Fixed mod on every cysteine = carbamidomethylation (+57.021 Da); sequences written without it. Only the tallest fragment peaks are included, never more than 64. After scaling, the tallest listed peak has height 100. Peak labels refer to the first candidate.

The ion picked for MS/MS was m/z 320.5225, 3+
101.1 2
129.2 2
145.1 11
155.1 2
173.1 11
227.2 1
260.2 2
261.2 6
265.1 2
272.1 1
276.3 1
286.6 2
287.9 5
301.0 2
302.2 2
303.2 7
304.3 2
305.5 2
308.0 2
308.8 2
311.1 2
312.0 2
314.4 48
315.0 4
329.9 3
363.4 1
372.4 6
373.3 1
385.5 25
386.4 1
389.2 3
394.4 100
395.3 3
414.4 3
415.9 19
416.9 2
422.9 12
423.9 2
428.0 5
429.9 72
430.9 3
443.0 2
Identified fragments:
303.2	y2 +KR
265.1	y4(2+) +IL
394.4	y6(2+) +EE
429.9	y7(2+) +A
173.1	b2 +TA
302.2	b3 +E
385.5	y6-18(2+)
145.1	a2
314.4	precursor-18(3+)
Proposed peptide: TAEEILKR (prob. 99%)
PTMs: none
Share of listed intensity explained: 72%
Cleavages seen: 5 of 7
Measured neutral mass: 958.546 Da
Order taken from the database: K7-R8

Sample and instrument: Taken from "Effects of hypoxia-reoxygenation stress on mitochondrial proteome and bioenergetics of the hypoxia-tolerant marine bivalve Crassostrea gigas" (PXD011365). Species: Magallana gigas. The sample: material: gill mitochondria; extract: phosphoprotein-enriched mitochondrial proteins. For digestion, trypsin was used. Fragment tolerance: 0.5 m/z.